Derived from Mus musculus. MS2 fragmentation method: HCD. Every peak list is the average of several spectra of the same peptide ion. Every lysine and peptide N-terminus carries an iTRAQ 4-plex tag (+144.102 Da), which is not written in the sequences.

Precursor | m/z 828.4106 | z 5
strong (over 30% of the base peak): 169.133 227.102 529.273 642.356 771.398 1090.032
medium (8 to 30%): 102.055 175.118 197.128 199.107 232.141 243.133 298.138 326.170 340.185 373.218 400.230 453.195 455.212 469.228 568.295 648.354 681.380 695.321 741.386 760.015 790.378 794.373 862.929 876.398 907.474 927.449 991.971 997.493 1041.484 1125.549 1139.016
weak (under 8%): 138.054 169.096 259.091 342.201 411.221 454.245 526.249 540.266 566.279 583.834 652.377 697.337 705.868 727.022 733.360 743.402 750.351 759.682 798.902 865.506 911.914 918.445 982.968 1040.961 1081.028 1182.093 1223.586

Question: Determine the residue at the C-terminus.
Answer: Arginine (R)

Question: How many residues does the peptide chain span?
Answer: Residues: 37.

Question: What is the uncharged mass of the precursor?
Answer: Subtract 1.00728 from the m/z and multiply the result by 5: 4137.017 Da.

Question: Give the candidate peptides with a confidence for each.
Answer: SPAELEPEPELEVLLAPVEEAGDADEGTVTRPLS(ph)PTR
Reliability: 0.98
Runners-up: none

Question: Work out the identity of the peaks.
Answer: 175.12 [y1] | 373.22 [y3] | 750.35 [y6] | 697.34 [y12(2+)] | 790.38 [y14(2+)] | 876.40 [y16(2+)] | 911.91 [y17(2+)] | 1040.96 [y19(2+)] | 1139.02 [y21(2+)] | 759.68 [y21(3+)] | 232.14 [b1] | 400.23 [b3] | 529.27 [b4] | 642.36 [b5] | 771.40 [b6] | 997.49 [b8] | 1223.59 [b10] | 652.38 [y6-H3PO4] | 583.83 [y11-H3PO4(2+)] | 648.35 [y12-H3PO4(2+)] | 705.87 [y13-H3PO4(2+)] | 741.39 [y14-H3PO4(2+)] | 798.90 [y15-H3PO4(2+)] | 862.93 [y17-H3PO4(2+)] | 927.45 [y18-H3PO4(2+)] | 991.97 [y19-H3PO4(2+)] | 1090.03 [y21-H3PO4(2+)] | 1125.55 [y22-H3PO4(2+)] | 1182.09 [y23-H3PO4(2+)] | 743.40 [a6] | 169.10 [internal-PA] | 169.13 [internal-PV-CO] | 197.13 [internal-PV] | 199.11 [internal-PT] | 227.10 [internal-EP] | 243.13 [internal-EL] | 259.09 [internal-EE] | 298.14 [internal-PAE] | 326.17 [internal-PVE] | 340.19 [internal-LEP] | 342.20 [internal-LEV] | 411.22 [internal-PAEL] | 453.20 [internal-EPEP] | 455.21 [internal-PVEE] | 469.23 [internal-ELEP] | 526.25 [internal-PVEEA] | 540.27 [internal-PAELE] | 566.28 [internal-PEPEL] | 568.30 [internal-PELEV] | 681.38 [internal-PELEVL] | 695.32 [internal-PEPELE] | 102.06 [immonium E] | 760.02 [y21(3+) iso1]

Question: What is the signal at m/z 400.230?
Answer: The signal at m/z 400.230 corresponds to b3, namely the first 3 residues (SPA), charge 1+.

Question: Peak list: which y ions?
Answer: y1, y3, y6, y12, y14, y16, y17, y19 and y21.

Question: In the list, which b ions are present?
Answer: b1, b3, b4, b5, b6, b8 and b10.

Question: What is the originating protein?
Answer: RelA-associated inhibitor (Ppp1r13l, Q5I1X5), residues 452 to 488.